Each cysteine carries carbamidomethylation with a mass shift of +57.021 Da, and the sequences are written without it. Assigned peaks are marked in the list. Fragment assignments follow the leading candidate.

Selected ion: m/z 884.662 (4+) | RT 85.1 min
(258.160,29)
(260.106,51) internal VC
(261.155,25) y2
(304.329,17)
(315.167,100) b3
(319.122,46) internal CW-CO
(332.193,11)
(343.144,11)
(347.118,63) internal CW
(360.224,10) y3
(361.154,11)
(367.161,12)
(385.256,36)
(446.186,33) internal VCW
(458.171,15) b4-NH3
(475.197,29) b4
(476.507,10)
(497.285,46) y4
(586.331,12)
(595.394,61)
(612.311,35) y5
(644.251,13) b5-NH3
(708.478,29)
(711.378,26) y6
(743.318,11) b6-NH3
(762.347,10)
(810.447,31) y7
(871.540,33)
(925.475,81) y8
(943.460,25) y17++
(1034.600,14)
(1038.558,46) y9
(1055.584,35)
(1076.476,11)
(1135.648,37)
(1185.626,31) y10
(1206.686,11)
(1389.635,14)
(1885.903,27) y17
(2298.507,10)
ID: TNVCWVEEGCSSLKPPTCSSAFLDVVDHVNK
Confidence: very likely, 90%
Modified residues: only the fixed ones; Theoretical neutral mass: 3534.6218 Da; Intensity explained: 64%; Bond coverage: 12 of 30; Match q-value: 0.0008

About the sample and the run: Enzymatic digestion was performed using trypsin. Note that the instrument was Q Exactive.